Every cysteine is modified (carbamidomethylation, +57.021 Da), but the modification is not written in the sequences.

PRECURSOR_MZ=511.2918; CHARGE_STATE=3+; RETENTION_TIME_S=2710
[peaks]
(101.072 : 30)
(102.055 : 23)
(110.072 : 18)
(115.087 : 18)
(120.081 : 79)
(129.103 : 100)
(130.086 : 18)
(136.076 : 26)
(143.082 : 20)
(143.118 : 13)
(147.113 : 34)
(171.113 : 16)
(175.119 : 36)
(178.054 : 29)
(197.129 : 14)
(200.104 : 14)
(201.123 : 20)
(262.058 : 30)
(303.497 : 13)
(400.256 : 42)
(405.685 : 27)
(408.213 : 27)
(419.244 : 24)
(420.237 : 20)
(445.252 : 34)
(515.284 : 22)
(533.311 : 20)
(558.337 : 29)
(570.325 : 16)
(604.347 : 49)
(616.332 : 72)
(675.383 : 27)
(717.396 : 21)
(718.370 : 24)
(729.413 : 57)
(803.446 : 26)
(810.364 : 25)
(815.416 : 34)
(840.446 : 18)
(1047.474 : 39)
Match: KLGSFAAQITDGPVK
P(correct): 99%
Competing matches: -
Modifications: none
Chemical formula: C69H114N18O21
Calculated mass: 1530.8406 Da
Error: +8.5 ppm
Backbone bonds with an ion: 8 of 14
Order not shown by the fragments: K1-F5, G12-V14
Annotation:
101.07	imm. Q
115.09	AA-CO internal
120.08	imm. F
129.10	y1-H2O
130.09	y1-NH3
143.08	AA internal
143.12	LG-CO internal
147.11	y1
171.11	LG internal
197.13	PV internal
200.10	AQ internal
400.26	y4
420.24	y8-H2O²⁺
515.28	y5
533.31	b5
604.35	b6
616.33	y6
675.38	b7
729.41	y7
803.45	b8
840.45	y8-NH3

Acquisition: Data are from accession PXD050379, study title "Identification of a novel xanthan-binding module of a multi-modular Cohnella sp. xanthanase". Species of origin: Cohnella sp. Recorded for this sample: strain: 56 VKM B-36720; genome: JAZDQE000000000; material: culture supernatant (secretome); extract: in-gel tryptic digest. The peptides result from digestion with trypsin. For these measurements the instrument was Q Exactive HF and fragmentation was done by HCD.